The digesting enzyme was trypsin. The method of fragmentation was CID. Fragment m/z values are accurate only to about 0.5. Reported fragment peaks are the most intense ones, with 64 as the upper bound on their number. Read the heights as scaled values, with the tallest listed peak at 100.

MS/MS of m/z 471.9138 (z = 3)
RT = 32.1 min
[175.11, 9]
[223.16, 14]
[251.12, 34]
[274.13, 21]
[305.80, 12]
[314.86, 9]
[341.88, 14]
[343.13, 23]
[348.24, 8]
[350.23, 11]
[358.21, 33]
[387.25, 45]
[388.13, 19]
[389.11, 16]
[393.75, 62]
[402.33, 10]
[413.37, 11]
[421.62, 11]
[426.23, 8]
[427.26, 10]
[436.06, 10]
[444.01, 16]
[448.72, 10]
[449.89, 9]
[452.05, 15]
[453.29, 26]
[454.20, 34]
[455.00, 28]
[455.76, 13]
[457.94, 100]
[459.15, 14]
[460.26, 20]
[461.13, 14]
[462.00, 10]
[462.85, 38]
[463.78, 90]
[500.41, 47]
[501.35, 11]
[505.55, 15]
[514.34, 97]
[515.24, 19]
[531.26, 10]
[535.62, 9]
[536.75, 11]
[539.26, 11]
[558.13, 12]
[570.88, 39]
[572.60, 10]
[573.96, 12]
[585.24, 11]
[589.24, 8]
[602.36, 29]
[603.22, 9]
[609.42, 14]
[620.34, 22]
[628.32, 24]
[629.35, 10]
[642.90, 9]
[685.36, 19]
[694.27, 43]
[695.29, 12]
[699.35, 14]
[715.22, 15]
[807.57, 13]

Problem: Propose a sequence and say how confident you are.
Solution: GREDPC(+57.02)AQLIVR
Match confidence: 99%

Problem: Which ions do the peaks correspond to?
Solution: 175.11 = y1, 274.13 = y2, 314.86 = y5 2+, 343.13 = b3, 350.23 = y6 2+, 358.21 = b6 2+, 387.25 = y3, 393.75 = b7 2+, 457.94 = b8 2+, 500.41 = y4, 501.35 = y4 iso1, 514.34 = b9 2+, 570.88 = b10 2+, 620.34 = b11 2+, 628.32 = y5, 629.35 = y5 iso1, 699.35 = y6, 715.22 = b6